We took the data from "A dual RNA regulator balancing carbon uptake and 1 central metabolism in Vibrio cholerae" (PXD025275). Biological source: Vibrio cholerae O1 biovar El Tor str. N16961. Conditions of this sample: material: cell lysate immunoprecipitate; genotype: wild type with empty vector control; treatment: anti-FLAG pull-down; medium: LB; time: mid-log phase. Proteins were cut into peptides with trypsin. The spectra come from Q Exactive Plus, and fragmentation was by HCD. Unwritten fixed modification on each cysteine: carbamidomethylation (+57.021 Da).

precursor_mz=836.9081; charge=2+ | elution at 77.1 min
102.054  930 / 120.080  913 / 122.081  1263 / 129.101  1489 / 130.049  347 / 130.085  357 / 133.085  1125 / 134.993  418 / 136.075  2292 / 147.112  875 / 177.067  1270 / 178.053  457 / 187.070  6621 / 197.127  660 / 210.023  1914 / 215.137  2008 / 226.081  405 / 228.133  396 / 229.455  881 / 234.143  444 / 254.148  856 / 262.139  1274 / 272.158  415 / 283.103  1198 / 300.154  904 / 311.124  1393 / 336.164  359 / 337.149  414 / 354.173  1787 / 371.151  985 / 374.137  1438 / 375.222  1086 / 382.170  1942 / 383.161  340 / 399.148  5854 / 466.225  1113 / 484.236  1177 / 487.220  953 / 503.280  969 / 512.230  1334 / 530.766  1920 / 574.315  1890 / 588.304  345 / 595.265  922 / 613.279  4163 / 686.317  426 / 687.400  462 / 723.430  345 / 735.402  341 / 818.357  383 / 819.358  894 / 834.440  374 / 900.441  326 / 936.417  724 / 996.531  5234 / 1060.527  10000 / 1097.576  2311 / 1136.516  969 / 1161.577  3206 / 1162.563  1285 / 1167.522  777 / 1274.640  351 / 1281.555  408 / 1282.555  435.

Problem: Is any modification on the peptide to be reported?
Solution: Yes (cyclisation to pyroglutamate on the N-terminus and oxidation on M9).

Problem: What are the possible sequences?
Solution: [-17.0265]-QTGEITPEM[+15.9949]IAQIDK - 0.99

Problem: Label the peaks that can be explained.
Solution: 147.11 y1+, 262.14 y2+, 375.22 y3+, 503.28 y4+, 574.32 y5+, 687.40 y6+, 834.44 y7+, 1060.53 y9+, 530.77 y9++, 1161.58 y10+, 399.15 b4+, 512.23 b5+, 613.28 b6+, 129.10 y1-H2O+, 130.09 y1-NH3+, 996.53 y9-CH4SO+, 1097.58 y10-CH4SO+, 595.27 b6-H2O+, 1281.56 b12-NH3+, 371.15 a4+, 484.24 a5+, 300.15 int(GEI), 374.14 int(PEM[+15.9949]), 487.22 int(PEM[+15.9949]I), 686.32 int(PEM[+15.9949]IAQ), 102.05 Imm-E, 1282.56 b12-NH3+ iso1

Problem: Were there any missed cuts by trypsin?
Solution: None were missed.

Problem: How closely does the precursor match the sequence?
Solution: The calculated m/z is 836.9086, so the error is -0.5 ppm.

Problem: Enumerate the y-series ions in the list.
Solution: y1, y2, y3, y4, y5, y6, y7, y9 and y10.